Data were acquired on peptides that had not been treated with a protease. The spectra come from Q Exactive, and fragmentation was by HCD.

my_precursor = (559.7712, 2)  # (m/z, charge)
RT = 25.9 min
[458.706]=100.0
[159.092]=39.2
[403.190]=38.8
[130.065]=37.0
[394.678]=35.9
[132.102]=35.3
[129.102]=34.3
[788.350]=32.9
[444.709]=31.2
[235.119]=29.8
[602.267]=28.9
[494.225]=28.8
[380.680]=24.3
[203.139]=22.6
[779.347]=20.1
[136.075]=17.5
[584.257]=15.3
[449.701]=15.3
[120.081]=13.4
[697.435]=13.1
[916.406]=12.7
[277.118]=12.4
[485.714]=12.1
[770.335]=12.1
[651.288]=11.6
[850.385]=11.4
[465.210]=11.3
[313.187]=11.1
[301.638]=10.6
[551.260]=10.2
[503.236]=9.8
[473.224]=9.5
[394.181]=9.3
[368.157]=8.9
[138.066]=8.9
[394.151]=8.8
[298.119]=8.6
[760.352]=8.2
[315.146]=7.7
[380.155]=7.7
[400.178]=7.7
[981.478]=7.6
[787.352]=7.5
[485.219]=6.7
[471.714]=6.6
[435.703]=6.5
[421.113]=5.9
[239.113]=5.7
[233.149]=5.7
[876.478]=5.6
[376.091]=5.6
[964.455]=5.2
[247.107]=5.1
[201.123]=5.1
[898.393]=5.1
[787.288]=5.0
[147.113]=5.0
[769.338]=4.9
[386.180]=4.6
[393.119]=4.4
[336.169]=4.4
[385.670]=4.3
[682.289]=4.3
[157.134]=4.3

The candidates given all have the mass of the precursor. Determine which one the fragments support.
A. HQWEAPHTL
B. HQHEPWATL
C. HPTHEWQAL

The answer is HPTHEWQAL, option C. The b and y ion matches total 4 for A, 6 for B and 13 for C.

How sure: 0.99
Fragment ions: {"132.102": "y1+", "203.139": "y2+", "981.478": "y8+", "235.119": "b2+", "336.169": "b3+", "473.224": "b4+", "602.267": "b5+", "301.638": "b5++", "788.350": "b6+", "394.678": "b6++", "916.406": "b7+", "458.706": "b7++", "494.225": "b8++", "313.187": "y3-H2O+", "964.455": "y8-NH3+", "584.257": "b5-H2O+", "770.335": "b6-H2O+", "385.670": "b6-H2O++", "898.393": "b7-H2O+", "449.701": "b7-H2O++", "485.219": "b8-H2O++", "485.714": "b8-NH3++", "760.352": "a6+", "551.260": "parent-NH3++", "239.113": "int(TH)", "315.146": "int(WQ)", "368.157": "int(THE)", "386.180": "int(WQA)", "465.210": "int(PTHE)", "651.288": "int(PTHEW)", "779.347": "int(PTHEWQ)", "159.092": "imm. W"}